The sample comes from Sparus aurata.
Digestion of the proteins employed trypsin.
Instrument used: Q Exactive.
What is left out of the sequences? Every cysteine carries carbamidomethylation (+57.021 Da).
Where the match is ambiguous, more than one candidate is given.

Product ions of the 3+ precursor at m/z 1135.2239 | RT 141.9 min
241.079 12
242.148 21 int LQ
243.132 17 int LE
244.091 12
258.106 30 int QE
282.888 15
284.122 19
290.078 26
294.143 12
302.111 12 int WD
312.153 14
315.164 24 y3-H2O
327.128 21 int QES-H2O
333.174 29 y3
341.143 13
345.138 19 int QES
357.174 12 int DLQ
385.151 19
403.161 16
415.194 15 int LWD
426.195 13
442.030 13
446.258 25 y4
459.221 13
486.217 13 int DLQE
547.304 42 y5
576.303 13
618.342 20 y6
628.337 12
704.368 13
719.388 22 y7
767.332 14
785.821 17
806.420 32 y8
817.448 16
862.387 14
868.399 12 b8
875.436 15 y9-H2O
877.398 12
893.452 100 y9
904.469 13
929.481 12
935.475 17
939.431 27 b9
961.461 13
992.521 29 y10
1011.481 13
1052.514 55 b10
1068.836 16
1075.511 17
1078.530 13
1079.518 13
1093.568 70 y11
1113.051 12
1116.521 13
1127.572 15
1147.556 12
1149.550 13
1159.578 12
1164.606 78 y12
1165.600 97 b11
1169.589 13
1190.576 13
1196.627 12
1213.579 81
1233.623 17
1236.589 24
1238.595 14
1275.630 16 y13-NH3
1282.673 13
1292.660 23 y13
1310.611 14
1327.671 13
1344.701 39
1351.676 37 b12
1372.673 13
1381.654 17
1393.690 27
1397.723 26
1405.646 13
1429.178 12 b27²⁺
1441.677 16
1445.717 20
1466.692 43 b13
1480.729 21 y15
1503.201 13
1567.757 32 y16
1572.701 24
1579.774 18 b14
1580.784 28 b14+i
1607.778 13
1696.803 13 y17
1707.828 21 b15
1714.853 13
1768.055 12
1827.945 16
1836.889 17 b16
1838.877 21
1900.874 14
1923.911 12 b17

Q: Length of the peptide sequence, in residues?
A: 32 residues in total.

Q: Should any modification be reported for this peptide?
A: Modifications to report: none.

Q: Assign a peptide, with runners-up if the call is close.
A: VMSLADNHALLWDLQESSTQATVSSTATLEGK
Confidence in the match: 99%